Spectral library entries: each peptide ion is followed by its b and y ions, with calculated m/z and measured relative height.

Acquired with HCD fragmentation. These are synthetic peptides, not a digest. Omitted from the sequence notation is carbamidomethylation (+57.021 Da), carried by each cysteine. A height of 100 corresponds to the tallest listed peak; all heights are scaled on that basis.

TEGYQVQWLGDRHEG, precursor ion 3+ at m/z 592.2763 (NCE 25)
-----
{205.082, 0.4%} "y2"
{231.098, 33.8%} "b2"
{249.625, 1.2%} "y4²⁺"
{288.119, 6.7%} "b3"
{335.649, 1.4%} "y6²⁺"
{342.141, 1.8%} "y3"
{392.191, 2.0%} "y7²⁺"
{451.182, 1.2%} "b4"
{485.230, 3.5%} "y8²⁺"
{498.242, 3.4%} "y4"
{549.260, 5.7%} "y9²⁺"
{579.241, 1.8%} "b5"
{598.794, 10.1%} "y10²⁺"
{613.269, 1.5%} "y5"
{662.823, 12.9%} "y11²⁺"
{670.290, 16.7%} "y6"
{678.309, 1.1%} "b6"
{717.344, 0.2%} "b12²⁺"
{744.355, 8.0%} "y12²⁺"
{772.866, 100.0%} "y13²⁺"
{783.374, 8.2%} "y7"
{785.873, 0.4%} "b13²⁺"
{806.368, 1.7%} "b7"
{837.387, 8.8%} "y14²⁺"
{969.454, 8.3%} "y8"
{992.447, 0.9%} "b8"
{1097.512, 4.4%} "y9"
{1196.581, 2.0%} "y10"
{1324.639, 0.3%} "y11"
-----

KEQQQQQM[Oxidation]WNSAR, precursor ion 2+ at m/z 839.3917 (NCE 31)
-----
{175.119, 73.5%} "y1"
{246.156, 22.5%} "y2"
{333.188, 95.2%} "y3"
{386.203, 53.7%} "b3"
{447.231, 100.0%} "y4"
{514.262, 13.0%} "b4"
{633.310, 95.7%} "y5"
{642.321, 21.8%} "b5"
{710.823, 20.6%} "y11²⁺"
{780.346, 64.2%} "y6"
{898.438, 24.4%} "b7"
{908.404, 89.9%} "y7"
{1036.463, 86.0%} "y8"
{1045.473, 14.3%} "b8"
{1164.521, 93.5%} "y9"
{1231.552, 17.7%} "b9"
{1292.580, 22.9%} "y10"
-----

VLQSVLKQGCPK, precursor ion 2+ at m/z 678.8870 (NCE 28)
-----
{147.113, 7.4%} "y1"
{213.160, 27.2%} "b2"
{244.166, 48.3%} "y2"
{341.218, 23.9%} "b3"
{404.196, 6.1%} "y3"
{428.250, 12.7%} "b4"
{461.218, 17.0%} "y4"
{508.781, 13.3%} "y9²⁺"
{527.319, 11.6%} "b5"
{572.811, 100.0%} "y10²⁺"
{589.276, 26.0%} "y5"
{629.353, 56.6%} "y11²⁺"
{640.403, 8.1%} "b6"
{717.371, 43.1%} "y6"
{768.498, 1.8%} "b7"
{830.455, 72.7%} "y7"
{896.556, 9.9%} "b8"
{929.524, 23.5%} "y8"
{953.578, 5.6%} "b9"
{1016.556, 65.5%} "y9"
{1113.609, 20.5%} "b10"
{1144.614, 33.6%} "y10"
-----